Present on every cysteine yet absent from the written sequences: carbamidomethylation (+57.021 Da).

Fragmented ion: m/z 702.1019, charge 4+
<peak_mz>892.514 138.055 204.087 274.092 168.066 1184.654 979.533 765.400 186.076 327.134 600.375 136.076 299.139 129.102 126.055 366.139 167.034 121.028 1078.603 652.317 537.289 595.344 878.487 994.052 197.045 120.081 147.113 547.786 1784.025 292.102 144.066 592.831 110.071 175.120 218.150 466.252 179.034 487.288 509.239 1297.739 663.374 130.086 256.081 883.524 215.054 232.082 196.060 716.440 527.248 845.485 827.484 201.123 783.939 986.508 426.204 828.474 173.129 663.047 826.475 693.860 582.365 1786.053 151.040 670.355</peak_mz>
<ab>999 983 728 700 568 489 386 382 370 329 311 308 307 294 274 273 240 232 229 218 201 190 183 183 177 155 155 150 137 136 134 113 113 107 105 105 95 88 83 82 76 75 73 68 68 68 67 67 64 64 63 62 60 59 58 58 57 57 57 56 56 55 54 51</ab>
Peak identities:
129.10	y1-H2O
130.09	y1-NH3
138.06	oxonium HexNAc fragment
144.07	oxonium HexNAc fragment
147.11	y1
168.07	oxonium HexNAc-2H2O
186.08	oxonium HexNAc-H2O
201.12	y2-NH3
204.09	oxonium HexNAc
218.15	y2
274.09	oxonium NeuAc-H2O
292.10	oxonium NeuAc
366.14	oxonium HexHexNAc
487.29	b5
582.37	b6-H2O
592.83	y11++
595.34	Y0+++
600.38	b6
663.05	Y1+++
716.44	y7
783.94	b15++
826.48	b8
828.47	y16++
845.49	y8
892.51	Y0++
994.05	Y1++
1184.65	y11
1297.74	y12
1784.03	Y0
Peptide candidates:
* KSATVIPEIEGIKAEAK + O-linked sugar of composition HexNAc2Hex2NeuAc1 (+1021.360 Da) (site open)	fairly high, 90%
Measured neutral mass: 2804.378 Da

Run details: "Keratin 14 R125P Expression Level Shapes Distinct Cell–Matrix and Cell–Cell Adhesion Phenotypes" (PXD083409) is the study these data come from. The sample was taken from Homo sapiens. Sample conditions: material: integrin adhesion complexes from keratinocytes; time: 72 h culture; extract: DTBP-crosslinked integrin adhesion complex isolation, in-gel trypsin digestion. The digest was prepared with trypsin. The mass spectrometer was Q Exactive HF.